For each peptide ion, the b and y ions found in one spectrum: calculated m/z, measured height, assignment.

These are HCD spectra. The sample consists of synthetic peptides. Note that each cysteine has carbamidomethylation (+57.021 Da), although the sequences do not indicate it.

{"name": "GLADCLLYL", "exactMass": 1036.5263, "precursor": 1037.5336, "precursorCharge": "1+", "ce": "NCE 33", "peakList": [[171.113,454,"b2"],[242.150,394,"b3"],[295.165,276,"y2"],[357.177,817,"b4"],[408.249,24,"y3"],[517.208,889,"b5"],[630.292,1000,"b6"],[743.376,211,"b7"],[906.439,33,"b8"]]}

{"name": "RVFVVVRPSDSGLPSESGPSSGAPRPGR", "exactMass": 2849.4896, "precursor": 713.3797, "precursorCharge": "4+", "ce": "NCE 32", "peakList": [[175.119,79,"y1"],[256.177,12,"b2"],[291.677,54,"y5++"],[327.196,13,"y6++"],[329.193,132,"y3"],[355.706,27,"y7++"],[399.222,36,"y8++"],[428.779,169,"b7++"],[480.239,55,"y15+++"],[491.265,116,"y10++"],[502.314,19,"b4"],[519.776,92,"y11++"],[563.292,264,"y12++"],[578.335,385,"b10++"],[582.347,44,"y5"],[601.382,38,"b5"],[621.851,25,"b11++"],[627.813,34,"y13++"],[650.362,69,"b12++"],[653.384,10,"y6"],[656.350,16,"b19+++"],[665.656,15,"y21+++"],[671.329,41,"y14++"],[700.450,19,"b6"],[706.904,325,"b13++"],[710.406,35,"y7"],[714.371,1000,"b21+++"],[719.855,256,"y15++"],[776.397,18,"y16++"],[797.438,21,"y8"],[798.946,37,"b15++"],[804.908,32,"y17++"],[816.758,14,"y25+++"],[841.442,41,"b25+++"],[848.424,187,"y18++"],[863.468,131,"b16++"],[865.781,28,"y26+++"],[884.470,29,"y9"],[892.800,17,"b27+++"],[898.803,61,"y27+++"],[905.938,17,"y19++"],[906.984,46,"b17++"],[935.495,116,"b18++"],[981.522,12,"y10"],[997.980,69,"y21++"],[1038.544,21,"y11"]]}

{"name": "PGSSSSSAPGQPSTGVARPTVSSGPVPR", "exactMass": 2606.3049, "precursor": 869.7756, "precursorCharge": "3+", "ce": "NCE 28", "peakList": [[155.081,54,"b2"],[175.119,5,"y1"],[242.114,102,"b3"],[272.172,15,"y2"],[329.146,64,"b4"],[416.178,46,"b5"],[498.777,6,"y10++"],[503.210,38,"b6"],[576.828,8,"y11++"],[590.242,37,"b7"],[612.346,16,"y6"],[661.279,177,"b8"],[690.391,19,"y14++"],[699.378,5,"y7"],[740.915,15,"y15++"],[758.332,10,"b9"],[784.431,10,"y16++"],[806.390,24,"b18++"],[815.353,5,"b10"],[832.958,356,"y17++"],[896.987,26,"y18++"],[925.498,56,"y19++"],[943.412,43,"b11"],[974.024,1000,"y20++"],[996.547,26,"y10"],[1009.543,162,"y21++"],[1053.059,146,"y22++"],[1070.517,16,"b24++"],[1096.575,113,"y23++"],[1140.091,73,"y24++"],[1183.607,46,"y25++"],[1227.123,26,"y26++"],[1255.633,44,"y27++"]]}

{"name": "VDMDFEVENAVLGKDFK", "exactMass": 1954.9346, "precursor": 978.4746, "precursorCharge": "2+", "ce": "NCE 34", "peakList": [[147.113,638,"y1"],[215.103,571,"b2"],[294.181,558,"y2"],[409.208,429,"y3"],[461.170,436,"b4"],[537.303,240,"y4"],[594.325,797,"y5"],[707.409,1000,"y6"],[737.281,263,"b6"],[991.557,670,"y9"],[1120.600,863,"y10"],[1219.668,729,"y11"],[1348.711,384,"y12"]]}

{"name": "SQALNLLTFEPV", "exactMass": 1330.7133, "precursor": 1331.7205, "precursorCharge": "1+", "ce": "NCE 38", "peakList": [[118.086,29,"y1"],[215.139,273,"y2"],[216.098,772,"b2"],[287.135,1000,"b3"],[400.219,184,"b4"],[491.250,53,"y4"],[514.262,206,"b5"],[592.298,91,"y5"],[627.346,231,"b6"]]}

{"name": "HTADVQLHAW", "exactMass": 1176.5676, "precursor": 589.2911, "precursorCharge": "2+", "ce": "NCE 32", "peakList": [[205.097,811,"y1"],[239.114,570,"b2"],[276.134,178,"y2"],[413.193,429,"y3"],[425.178,132,"b4"],[451.728,608,"b8++"],[487.246,386,"b9++"],[524.246,102,"b5"],[526.277,56,"y4"],[652.305,413,"b6"],[654.336,48,"y5"],[753.404,97,"y6"],[765.389,1000,"b7"],[868.431,75,"y7"],[902.448,57,"b8"],[939.468,248,"y8"],[1040.516,278,"y9"]]}

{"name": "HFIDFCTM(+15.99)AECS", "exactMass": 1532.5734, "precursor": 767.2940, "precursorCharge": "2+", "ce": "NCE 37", "peakList": [[106.050,70,"y1"],[266.081,1000,"y2"],[285.135,817,"b2"],[398.219,123,"b3"],[513.246,696,"b4"],[660.314,675,"b5"],[820.345,316,"b6"],[921.392,310,"b7"],[1068.428,109,"b8"],[1139.465,108,"b9"]]}

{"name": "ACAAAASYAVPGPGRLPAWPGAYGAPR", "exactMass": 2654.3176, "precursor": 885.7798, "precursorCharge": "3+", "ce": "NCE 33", "peakList": [[175.119,69,"y1"],[232.075,211,"b2"],[272.172,49,"y2"],[303.112,363,"b3"],[343.209,15,"y3"],[374.149,160,"b4"],[400.230,20,"y4"],[445.186,122,"b5"],[516.224,54,"b6"],[563.294,19,"y5"],[603.255,14,"b7"],[634.331,18,"y6"],[691.352,27,"y7"],[783.420,42,"y15++"],[788.405,110,"y8"],[811.931,59,"y16++"],[837.356,17,"b9"],[860.458,1000,"y17++"],[909.992,192,"y18++"],[945.510,260,"y19++"],[974.484,21,"y9"],[1027.042,174,"y20++"],[1070.558,381,"y21++"],[1106.077,417,"y22++"],[1141.595,325,"y23++"],[1142.574,341,"y11"],[1177.114,172,"y24++"],[1212.632,199,"y25++"],[1255.658,44,"y12"]]}